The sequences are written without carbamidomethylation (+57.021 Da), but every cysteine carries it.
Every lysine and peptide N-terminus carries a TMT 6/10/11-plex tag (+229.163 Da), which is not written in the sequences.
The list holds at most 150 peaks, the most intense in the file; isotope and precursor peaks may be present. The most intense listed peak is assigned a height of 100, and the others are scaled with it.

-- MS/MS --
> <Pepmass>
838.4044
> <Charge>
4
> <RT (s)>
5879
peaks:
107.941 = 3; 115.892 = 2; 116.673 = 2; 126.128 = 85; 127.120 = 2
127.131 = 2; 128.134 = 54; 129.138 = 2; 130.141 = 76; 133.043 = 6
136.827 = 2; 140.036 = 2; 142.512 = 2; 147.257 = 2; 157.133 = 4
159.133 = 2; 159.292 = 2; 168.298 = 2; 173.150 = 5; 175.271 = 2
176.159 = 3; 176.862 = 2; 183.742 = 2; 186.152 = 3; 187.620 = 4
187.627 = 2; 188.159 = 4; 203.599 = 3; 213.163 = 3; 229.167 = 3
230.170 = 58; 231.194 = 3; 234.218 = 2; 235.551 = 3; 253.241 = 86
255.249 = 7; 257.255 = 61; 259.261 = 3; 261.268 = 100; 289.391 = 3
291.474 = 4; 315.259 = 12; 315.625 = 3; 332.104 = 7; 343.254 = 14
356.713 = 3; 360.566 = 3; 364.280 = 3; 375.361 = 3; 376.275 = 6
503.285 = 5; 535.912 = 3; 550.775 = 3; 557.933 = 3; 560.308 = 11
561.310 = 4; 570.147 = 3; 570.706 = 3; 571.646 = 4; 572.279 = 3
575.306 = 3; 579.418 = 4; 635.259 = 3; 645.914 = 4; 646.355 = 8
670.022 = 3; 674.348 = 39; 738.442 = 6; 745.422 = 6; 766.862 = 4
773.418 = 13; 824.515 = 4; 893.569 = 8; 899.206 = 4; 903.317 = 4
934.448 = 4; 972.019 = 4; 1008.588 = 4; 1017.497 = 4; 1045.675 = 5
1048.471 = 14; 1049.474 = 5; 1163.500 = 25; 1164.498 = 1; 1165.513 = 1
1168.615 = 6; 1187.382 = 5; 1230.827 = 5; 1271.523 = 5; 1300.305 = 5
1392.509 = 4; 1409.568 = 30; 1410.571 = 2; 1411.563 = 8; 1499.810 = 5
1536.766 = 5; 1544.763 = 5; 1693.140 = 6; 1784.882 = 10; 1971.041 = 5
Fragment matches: 376.275 y1 +K, 893.569 y3 +CK, 1008.588 y4 +D, 1168.615 y5 +C, 343.254 b1 +I, 503.285 b2 +C, 560.308 b3 +G, 674.348 b4 +N, 773.418 b5 +V, 1048.471 b7 +CD, 1163.500 b8 +D, 1409.568 b10 +MD, 315.259 a1, 646.355 a4, 745.422 a5, 332.104 int CGN, 133.043 Imm-C(cam), 230.170 intact tag, 126.128 reporter, 127.120 reporter, 127.131 reporter, 128.134 reporter, 129.138 reporter, 130.141 reporter, 561.310 b3+i, 1049.474 b7+i, 1164.498 b8+i, 1410.571 b10+i
What it could be: {"ICGNVCDDMDGTEKECDCKK": 0.99}
Mods: only the fixed ones
Precursor mass error: -0.2 ppm
Intensity explained: 50%
Backbone bonds with an ion: 12 of 19
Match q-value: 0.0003
From protein: Uncharacterized protein (MGAL_10B083169, A0A8B6CU91)
Species: Mytilus galloprovincialis
Measured neutral mass: 3349.588 Da

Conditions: Origin (species): Mytilus galloprovincialis. Recorded for this sample: run type: fraction series; material: gills; mixed conditions: control, solvent control (acetone) and TDCPP 10 µg/L at 7 and 28 days; extract: high pH reversed-phase peptide fraction; fraction: fraction 4. Protease: trypsin. Data acquired on LTQ Orbitrap Elite.